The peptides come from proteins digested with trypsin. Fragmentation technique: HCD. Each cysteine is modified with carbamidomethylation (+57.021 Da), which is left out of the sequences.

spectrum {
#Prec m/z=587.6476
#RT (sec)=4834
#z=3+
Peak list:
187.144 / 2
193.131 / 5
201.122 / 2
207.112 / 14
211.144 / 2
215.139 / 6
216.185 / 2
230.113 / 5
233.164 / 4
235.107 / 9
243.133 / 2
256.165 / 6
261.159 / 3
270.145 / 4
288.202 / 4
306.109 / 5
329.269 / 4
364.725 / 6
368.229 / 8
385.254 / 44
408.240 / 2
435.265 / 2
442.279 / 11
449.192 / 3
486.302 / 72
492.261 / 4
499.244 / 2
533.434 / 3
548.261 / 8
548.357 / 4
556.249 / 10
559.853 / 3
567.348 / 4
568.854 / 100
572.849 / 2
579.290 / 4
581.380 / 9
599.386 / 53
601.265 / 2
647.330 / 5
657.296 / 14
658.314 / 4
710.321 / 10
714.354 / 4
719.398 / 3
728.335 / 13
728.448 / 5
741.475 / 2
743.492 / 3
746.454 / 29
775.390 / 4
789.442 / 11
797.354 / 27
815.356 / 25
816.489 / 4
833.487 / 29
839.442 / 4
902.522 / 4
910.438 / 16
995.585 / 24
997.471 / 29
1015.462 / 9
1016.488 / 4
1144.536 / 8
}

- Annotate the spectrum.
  {"187.14": "internal-LT-CO", "193.13": "y3++", "201.12": "internal-SI", "207.11": "internal-SF-CO", "211.14": "internal-PL", "215.14": "internal-LT", "233.16": "internal-FI-CO", "235.11": "internal-SF", "261.16": "internal-FI", "288.20": "y2", "306.11": "b2", "364.73": "y6-H2O++", "368.23": "y3-NH3", "385.25": "y3", "408.24": "y7-H2O++", "486.30": "y4", "499.24": "b9-H2O++", "556.25": "b4", "581.38": "y5-H2O", "599.39": "y5", "657.30": "b5", "710.32": "b6-H2O", "728.34": "b6", "728.45": "y6-H2O", "746.45": "y6", "797.35": "b7-H2O", "833.49": "y7", "910.44": "b8-H2O", "997.47": "b9-H2O", "1144.54": "b10-H2O"}

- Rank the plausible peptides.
  (carb)-DFIHTASISFLTPLR (99%)

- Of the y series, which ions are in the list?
  y2, y3, y4, y5, y6 and y7.

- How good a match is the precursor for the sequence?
  Computed m/z 587.6492, giving -2.7 ppm error.

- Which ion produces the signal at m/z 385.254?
  At m/z 385.254: y3, corresponding to the last 3 residues (PLR), charge 1+.

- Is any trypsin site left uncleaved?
  Count: 0.